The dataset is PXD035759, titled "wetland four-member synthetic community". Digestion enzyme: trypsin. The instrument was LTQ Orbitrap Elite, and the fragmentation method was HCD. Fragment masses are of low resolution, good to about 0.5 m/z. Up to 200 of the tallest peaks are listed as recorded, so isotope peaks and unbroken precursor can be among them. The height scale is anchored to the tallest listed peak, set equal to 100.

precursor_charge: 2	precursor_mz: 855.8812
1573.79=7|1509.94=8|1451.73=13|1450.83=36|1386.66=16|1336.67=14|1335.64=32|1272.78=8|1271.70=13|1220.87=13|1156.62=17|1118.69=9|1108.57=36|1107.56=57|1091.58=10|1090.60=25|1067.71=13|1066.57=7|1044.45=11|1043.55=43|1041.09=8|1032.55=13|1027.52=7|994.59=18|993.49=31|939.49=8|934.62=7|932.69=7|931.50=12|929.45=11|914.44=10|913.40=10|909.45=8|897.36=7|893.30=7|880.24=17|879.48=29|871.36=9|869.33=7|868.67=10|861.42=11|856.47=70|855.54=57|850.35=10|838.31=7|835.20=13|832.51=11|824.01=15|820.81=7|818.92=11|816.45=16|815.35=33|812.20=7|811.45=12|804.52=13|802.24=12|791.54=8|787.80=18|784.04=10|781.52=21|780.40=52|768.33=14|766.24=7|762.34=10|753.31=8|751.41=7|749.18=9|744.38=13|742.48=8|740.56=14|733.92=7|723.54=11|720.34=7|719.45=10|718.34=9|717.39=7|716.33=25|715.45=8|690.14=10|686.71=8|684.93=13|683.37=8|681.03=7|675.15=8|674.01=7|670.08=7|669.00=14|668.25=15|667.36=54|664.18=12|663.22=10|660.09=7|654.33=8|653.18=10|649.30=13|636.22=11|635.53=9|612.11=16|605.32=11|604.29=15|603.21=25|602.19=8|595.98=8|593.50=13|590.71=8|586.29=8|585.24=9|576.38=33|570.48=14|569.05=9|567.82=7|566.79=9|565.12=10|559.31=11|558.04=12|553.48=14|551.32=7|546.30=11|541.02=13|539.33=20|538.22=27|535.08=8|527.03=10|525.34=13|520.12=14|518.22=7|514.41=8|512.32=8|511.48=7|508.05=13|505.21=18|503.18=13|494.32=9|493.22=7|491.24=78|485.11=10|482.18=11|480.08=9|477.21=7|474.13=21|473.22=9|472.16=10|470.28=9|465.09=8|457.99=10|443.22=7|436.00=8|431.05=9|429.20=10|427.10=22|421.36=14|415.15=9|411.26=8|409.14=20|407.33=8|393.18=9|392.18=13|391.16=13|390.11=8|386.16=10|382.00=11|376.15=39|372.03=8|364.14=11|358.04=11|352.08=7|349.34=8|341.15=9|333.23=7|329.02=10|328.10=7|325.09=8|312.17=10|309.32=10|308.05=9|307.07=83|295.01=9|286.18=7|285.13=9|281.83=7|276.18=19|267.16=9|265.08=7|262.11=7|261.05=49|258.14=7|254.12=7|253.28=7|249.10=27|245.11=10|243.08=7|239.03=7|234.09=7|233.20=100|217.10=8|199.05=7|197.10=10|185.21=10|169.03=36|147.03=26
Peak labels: 147.03: y1+; 276.18: y2+; 391.16: y3+; 538.22: y4+; 667.36: y5+; 780.40: y6+; 879.48: y7+; 993.49: y8+; 1107.56: y9+; 1335.64: y11+; 1450.83: y12+; 261.05: b2+; 376.15: b3+; 491.24: b4+; 604.29: b5+; 718.34: b6+; 931.50: b8+; 258.14: y2-H2O+; 649.30: y5-H2O+; 762.34: y6-H2O+; 861.42: y7-H2O+; 243.08: b2-H2O+; 815.35: b7-NH3+; 1027.52: b9-NH3+; 233.20: a2+; 668.25: y5+ isotope; 781.52: y6+ isotope; 816.45: b7-NH3+ isotope; 932.69: b8+ isotope; 994.59: y8+ isotope; 1108.57: y9+ isotope; 1336.67: y11+ isotope; 1451.73: y12+ isotope
ID: M[Oxidation]LDDINNVIEM[Oxidation]DEK
Confidence: 99%
Mods: oxidation on M1 and oxidation on M11; Chemical formula: C69H115N17O29S2; Monoisotopic mass: 1709.7488 Da; Mass error: -0.6 ppm; Matched intensity: 31%; Cleavages seen: 12 of 13; Protein match: Uncharacterized protein (Ccel_0027, B8I3T8); Position in protein: 192-205